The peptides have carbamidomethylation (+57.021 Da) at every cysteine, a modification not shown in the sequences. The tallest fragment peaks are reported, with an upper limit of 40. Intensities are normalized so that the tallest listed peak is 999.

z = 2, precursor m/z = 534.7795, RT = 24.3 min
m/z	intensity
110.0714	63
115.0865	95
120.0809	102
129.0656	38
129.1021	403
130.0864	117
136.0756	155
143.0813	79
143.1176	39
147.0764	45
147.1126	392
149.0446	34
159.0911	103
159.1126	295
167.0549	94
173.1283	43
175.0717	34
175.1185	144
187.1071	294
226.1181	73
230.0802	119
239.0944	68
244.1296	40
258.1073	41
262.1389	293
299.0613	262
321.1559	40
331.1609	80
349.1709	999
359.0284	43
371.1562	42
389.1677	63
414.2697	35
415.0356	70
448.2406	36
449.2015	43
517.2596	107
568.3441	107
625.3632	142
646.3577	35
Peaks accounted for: {"147.11": "y1", "414.27": "y4", "568.34": "y6", "625.36": "y7", "143.08": "b2", "258.11": "b3", "129.10": "y1-H2O", "130.09": "y1-NH3", "115.09": "a2", "226.12": "internal GPA", "159.09": "immonium W"}
Putative IDs:
#1 AADWGPGPAVK (0.99)
PTMs: none
Elemental formula: C49H73N13O14
Monoisotopic mass: 1067.5400 Da
Bond coverage: 6 of 10
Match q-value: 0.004
Observed mass: 1067.544 Da
Cleavage: one end was not made by the enzyme

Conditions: Enzyme: trypsin. MS/MS on Q Exactive, fragmentation by HCD.